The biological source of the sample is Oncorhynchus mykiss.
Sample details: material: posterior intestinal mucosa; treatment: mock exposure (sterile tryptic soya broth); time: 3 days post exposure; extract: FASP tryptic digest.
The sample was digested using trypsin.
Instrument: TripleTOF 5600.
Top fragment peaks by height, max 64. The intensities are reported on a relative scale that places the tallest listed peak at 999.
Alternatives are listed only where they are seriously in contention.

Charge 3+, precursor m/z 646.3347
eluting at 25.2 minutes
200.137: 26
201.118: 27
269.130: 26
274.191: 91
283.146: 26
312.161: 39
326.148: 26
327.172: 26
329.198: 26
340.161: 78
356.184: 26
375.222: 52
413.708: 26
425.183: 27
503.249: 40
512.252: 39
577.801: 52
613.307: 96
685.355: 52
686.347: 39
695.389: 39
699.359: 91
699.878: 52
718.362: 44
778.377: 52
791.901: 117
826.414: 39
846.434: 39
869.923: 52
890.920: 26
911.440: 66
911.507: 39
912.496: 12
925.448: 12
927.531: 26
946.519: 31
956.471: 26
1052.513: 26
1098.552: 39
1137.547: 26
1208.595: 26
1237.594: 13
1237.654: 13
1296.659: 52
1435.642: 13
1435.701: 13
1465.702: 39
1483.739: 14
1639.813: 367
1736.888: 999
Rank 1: VTPGGQTAASRPEPQGEVR [99%]
Modifications: none
Monoisotopic mass: 1935.9763 Da
Intensity explained: 63%
Bonds covered: 9 of 18
Neutral mass: 1935.982 Da
Matched peaks:
274.191,y2
685.355,y6
577.801,y10 2+
613.307,y11 2+
1296.659,y12
699.359,y13 2+
791.901,y15 2+
1639.813,y16
1736.888,y17
1137.547,y10-NH3
1208.595,y11-NH3
340.161,PGGQ internal